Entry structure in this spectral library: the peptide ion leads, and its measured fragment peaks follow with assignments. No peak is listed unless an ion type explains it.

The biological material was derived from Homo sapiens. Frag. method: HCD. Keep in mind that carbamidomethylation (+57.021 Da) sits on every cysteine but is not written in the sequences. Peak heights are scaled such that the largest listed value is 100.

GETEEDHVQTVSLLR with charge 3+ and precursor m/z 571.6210
{110.07, 19} = imm. H
{159.08, 64} = a2
{175.12, 28} = y1
{187.07, 57} = b2
{203.10, 17} = internal-ET-CO
{213.09, 6} = internal-ET-H2O
{225.10, 6} = internal-DH-CO
{228.13, 10} = internal-VQ
{231.10, 16} = internal-ET
{253.09, 9} = internal-DH
{270.11, 6} = b3-H2O
{288.12, 7} = b3
{288.20, 9} = y2
{382.14, 13} = internal-EDH
{390.64, 8} = b7-H2O 2+
{401.29, 8} = y3
{488.32, 71} = y4
{511.18, 6} = internal-EEDH
{526.81, 21} = y9 2+
{565.62, 9} = p-H2O 3+
{584.33, 14} = y10 2+
{587.39, 24} = y5
{639.84, 17} = y11-H2O 2+
{648.85, 35} = y11 2+
{688.44, 55} = y6
{704.37, 23} = y12-H2O 2+
{713.37, 35} = y12 2+
{754.89, 15} = y13-H2O 2+
{755.39, 18} = y13-H2O 2+ isotope
{763.89, 100} = y13 2+
{780.28, 8} = b7-H2O
{798.49, 6} = y7-H2O
{799.47, 8} = y7-NH3
{816.49, 81} = y7
{915.57, 35} = y8
Estimated probability: 99%

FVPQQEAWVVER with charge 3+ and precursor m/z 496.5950
{101.07, 11} = imm. Q
{102.06, 10} = imm. E
{120.08, 100} = imm. F
{158.09, 8} = y1-NH3
{159.09, 48} = imm. W
{175.12, 40} = y1
{219.15, 45} = a2
{247.14, 9} = b2
{304.16, 10} = y2
{354.18, 20} = internal-PQQ
{403.23, 39} = y3
{483.22, 15} = internal-PQQE
{502.30, 43} = y4
{554.26, 9} = internal-PQQEA
{688.38, 26} = y5
{759.41, 13} = y6
{888.46, 8} = y7
{1016.51, 9} = y8
Estimated probability: 99%

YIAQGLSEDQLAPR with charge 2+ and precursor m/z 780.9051
{136.08, 65} = imm. Y
{175.12, 16} = y1
{249.16, 100} = a2
{255.15, 7} = y2-NH3
{257.13, 10} = internal-AQG
{272.17, 39} = y2
{277.15, 45} = b2
{343.21, 35} = y3
{584.35, 30} = y5
{699.38, 13} = y6
{828.41, 10} = y7
{915.46, 83} = y8
{1028.53, 29} = y9
{1085.56, 67} = y10
{1213.62, 11} = y11
{1284.66, 39} = y12
Estimated probability: 99%

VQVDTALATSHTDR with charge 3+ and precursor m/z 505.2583
{110.07, 4} = imm. H
{145.10, 3} = internal-TA-CO
{173.09, 6} = internal-TA
{175.12, 26} = y1
{185.13, 6} = internal-AL
{189.09, 4} = internal-TS
{199.07, 17} = internal-DT-H2O
{200.14, 13} = a2
{211.11, 38} = b2-NH3
{215.10, 7} = internal-VD
{217.08, 5} = internal-DT
{228.13, 77} = b2
{270.11, 20} = internal-DTA-H2O
{286.18, 4} = internal-TAL
{288.12, 17} = internal-DTA
{290.15, 4} = y2
{298.14, 8} = internal-VDT-H2O
{316.15, 8} = internal-VDT
{387.18, 4} = internal-VDTA
{391.19, 6} = y3
{394.19, 8} = y7 2+
{401.20, 7} = internal-DTAL
{450.73, 22} = y8 2+
{472.24, 5} = y13 3+
{486.25, 13} = y9 2+
{527.76, 6} = y10-H2O 2+
{528.25, 16} = y4
{536.77, 14} = y10 2+
{585.28, 6} = y11-H2O 2+
{594.29, 16} = y11 2+
{615.28, 33} = y5
{634.82, 7} = y12-H2O 2+
{643.82, 23} = y12 2+
{699.34, 14} = y13-NH3 2+
{699.84, 15} = y13-NH3 2+ isotope
{716.33, 70} = y6
{769.35, 5} = y7-H2O
{787.37, 100} = y7
{900.45, 59} = y8
{971.49, 17} = y9
{972.49, 20} = y9 isotope
{1072.54, 11} = y10
{1187.56, 7} = y11
Estimated probability: 99%

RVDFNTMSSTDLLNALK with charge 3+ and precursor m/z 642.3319
{104.05, 76} = imm. M
{120.08, 24} = b2-NH3 2+
{129.10, 21} = y1-H2O
{130.09, 13} = y1-NH3
{147.11, 22} = y1
{171.08, 11} = internal-ST-H2O
{189.09, 8} = internal-ST
{201.12, 16} = internal-DL-CO
{228.13, 10} = internal-LN
{229.12, 6} = internal-DL
{260.20, 14} = y2
{299.17, 16} = internal-LNA
{304.11, 8} = internal-STD
{331.23, 12} = y3
{358.18, 15} = b6-H2O 2+
{367.19, 13} = b6 2+
{371.20, 40} = b3
{412.25, 4} = internal-LLNA
{428.25, 11} = y4-NH3
{445.28, 37} = y4
{518.27, 32} = b4
{558.36, 24} = y5
{604.32, 11} = a5
{615.29, 4} = b5-NH3
{632.32, 80} = b5
{671.44, 22} = y6
{705.37, 45} = a6
{715.35, 43} = b6-H2O
{733.36, 100} = b6
{786.47, 31} = y7
{836.41, 15} = a7
{864.40, 22} = b7
{887.52, 22} = y8
{923.44, 7} = a8
{933.42, 11} = b8-H2O
{951.43, 8} = b8
{974.55, 24} = y9
{1020.46, 7} = b9-H2O
{1061.58, 49} = y10
{1254.55, 12} = b11
Estimated probability: 99%

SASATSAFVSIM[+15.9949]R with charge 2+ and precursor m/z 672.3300
{120.08, 12} = imm. F
{131.08, 51} = a2
{159.08, 69} = b2
{175.12, 27} = y1
{228.10, 56} = b3-H2O
{242.11, 24} = internal-SAT-H2O
{246.11, 36} = b3
{260.12, 11} = internal-SAT
{299.13, 63} = b4-H2O
{317.15, 7} = b4
{322.15, 10} = y2
{400.18, 34} = b5-H2O
{418.19, 21} = b5
{435.24, 13} = y3
{458.27, 38} = y4-CH4SO
{522.27, 82} = y4
{557.34, 29} = y5-CH4SO
{558.25, 13} = b7-H2O
{584.29, 8} = y11-H2O 2+
{621.34, 70} = y5
{704.41, 92} = y6-CH4SO
{768.41, 100} = y6
{775.44, 61} = y7-CH4SO
{839.44, 79} = y7
{862.48, 91} = y8-CH4SO
{926.47, 96} = y8
{963.53, 64} = y9-CH4SO
{1027.53, 81} = y9
{1034.56, 28} = y10-CH4SO
{1098.57, 12} = y10
{1185.60, 26} = y11
Estimated probability: 90%